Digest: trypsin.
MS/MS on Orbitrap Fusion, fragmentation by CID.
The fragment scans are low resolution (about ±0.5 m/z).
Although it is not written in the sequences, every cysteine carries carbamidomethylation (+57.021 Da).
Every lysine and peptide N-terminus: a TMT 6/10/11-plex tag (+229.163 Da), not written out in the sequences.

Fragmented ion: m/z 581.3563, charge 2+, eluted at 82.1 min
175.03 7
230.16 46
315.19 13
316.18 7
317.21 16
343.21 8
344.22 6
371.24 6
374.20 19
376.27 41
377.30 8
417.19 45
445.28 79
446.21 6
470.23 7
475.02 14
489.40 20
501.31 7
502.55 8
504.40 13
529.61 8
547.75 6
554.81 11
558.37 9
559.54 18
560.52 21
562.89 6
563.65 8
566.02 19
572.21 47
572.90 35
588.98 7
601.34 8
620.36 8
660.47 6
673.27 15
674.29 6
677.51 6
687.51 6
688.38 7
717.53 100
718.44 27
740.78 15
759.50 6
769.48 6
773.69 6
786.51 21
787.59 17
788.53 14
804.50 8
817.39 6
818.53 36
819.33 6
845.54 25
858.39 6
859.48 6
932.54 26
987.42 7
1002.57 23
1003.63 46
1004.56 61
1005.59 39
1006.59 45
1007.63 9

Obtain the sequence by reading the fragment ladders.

The precursor ion (m/z 581.3563, charge 2+) has a neutral mass of 1160.698 Da.

y series, read from the C-terminus, starting from water plus a proton (19.018):
y1 376.27: +357.25 = K(+229.16)
y2 489.40: +113.13 = L/I
y3 620.36: +130.96 = M
y4 717.53: +97.17 = P
y5 788.53: +71.00 = A
y6 845.54: +57.01 = G
Final y -> MH+: 316.17 = S with the terminal +229.16

b fragments, read from the N-terminus, starting with one proton (1.007):
b1 317.21: +316.20 = S with the terminal +229.16
b2 374.20: +56.99 = G
b3 445.28: +71.08 = A
b5 673.27: +227.99 = perhaps D + L/I, or E + V, or M + P, or N + N (order unknown)
b6 786.51: +113.24 = L/I
Delta (MH+ - H2O - last b): 357.18 = K(+229.16)

The match is the peptide SGAPMIK. Its calculated mass is 1160.699 Da. The ladders do not distinguish L from I.

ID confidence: 99%
Peak labels:
317.21 b1
374.20 b2
376.27 y1
377.30 y1 isotope
417.19 a3
445.28 b3
446.21 b3 isotope
489.40 y2
572.21 precursor-H2O++
620.36 y3
673.27 b5
674.29 b5 isotope
717.53 y4
718.44 y4 isotope
769.48 b6-NH3
786.51 b6
788.53 y5
845.54 y6